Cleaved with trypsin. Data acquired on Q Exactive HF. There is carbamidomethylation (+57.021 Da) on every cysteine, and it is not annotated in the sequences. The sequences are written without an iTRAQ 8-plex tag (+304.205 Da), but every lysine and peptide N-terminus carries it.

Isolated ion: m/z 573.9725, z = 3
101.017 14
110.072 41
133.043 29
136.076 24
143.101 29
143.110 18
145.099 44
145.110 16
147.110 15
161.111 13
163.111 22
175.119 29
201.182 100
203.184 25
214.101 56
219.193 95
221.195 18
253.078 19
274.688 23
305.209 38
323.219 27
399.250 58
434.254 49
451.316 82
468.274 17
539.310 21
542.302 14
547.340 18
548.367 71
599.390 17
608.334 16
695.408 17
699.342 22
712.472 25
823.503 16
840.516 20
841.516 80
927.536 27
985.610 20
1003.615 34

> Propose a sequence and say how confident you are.
1) YACVCVDPK, near certain

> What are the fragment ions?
{"immonium C(cam)": 133.04, "immonium Y": 136.08, "y2^2": 274.69, "cleaved tag": 305.21, "y1": 451.32, "b1": 468.27, "b2": 539.31, "y2": 548.37, "b3": 699.34}

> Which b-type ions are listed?
b1, b2 and b3.

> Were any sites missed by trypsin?
There are none.

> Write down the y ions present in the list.
y1 and y2.

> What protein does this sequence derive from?
Putative hemocytin (C7M84_019118, A0A3R7P7D5), residues 2978 to 2986.